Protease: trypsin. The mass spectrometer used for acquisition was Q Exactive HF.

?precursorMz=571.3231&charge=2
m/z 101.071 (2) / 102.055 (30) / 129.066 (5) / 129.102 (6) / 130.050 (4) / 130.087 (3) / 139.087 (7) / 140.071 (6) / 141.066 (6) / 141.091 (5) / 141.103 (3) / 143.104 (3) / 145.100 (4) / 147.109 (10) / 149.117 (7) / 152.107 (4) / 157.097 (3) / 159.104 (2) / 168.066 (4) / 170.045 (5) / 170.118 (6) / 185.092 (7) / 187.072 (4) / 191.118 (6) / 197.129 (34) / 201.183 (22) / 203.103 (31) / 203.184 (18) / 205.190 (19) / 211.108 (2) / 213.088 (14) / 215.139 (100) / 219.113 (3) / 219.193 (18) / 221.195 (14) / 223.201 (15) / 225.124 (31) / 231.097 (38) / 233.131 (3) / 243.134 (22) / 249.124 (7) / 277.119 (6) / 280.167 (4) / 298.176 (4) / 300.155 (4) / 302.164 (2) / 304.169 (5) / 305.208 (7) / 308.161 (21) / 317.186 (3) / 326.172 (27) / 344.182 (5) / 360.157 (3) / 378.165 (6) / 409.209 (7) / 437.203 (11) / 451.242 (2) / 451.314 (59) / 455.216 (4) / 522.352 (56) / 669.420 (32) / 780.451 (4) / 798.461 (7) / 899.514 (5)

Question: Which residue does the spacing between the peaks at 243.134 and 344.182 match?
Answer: The gap is 101.048, which matches threonine (T), residue mass 101.048.

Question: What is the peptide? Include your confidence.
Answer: ELTEFAK[+304.2054]
Confidence in the match: very strong

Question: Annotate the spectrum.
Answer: 102.055 a1; 191.118 internal FA-28; 203.103 internal TE-28; 213.088 internal TE-18; 215.139 a2; 219.113 internal FA; 225.124 b2-18; 231.097 internal TE; 243.134 b2; 249.124 internal EF-28; 277.119 internal EF; 305.208 tag ion; 326.172 b3-18; 344.182 b3; 378.165 internal TEF; 451.314 y1; 455.216 b4-18; 522.352 y2; 669.420 y3; 780.451 y4-18; 798.461 y4; 899.514 y5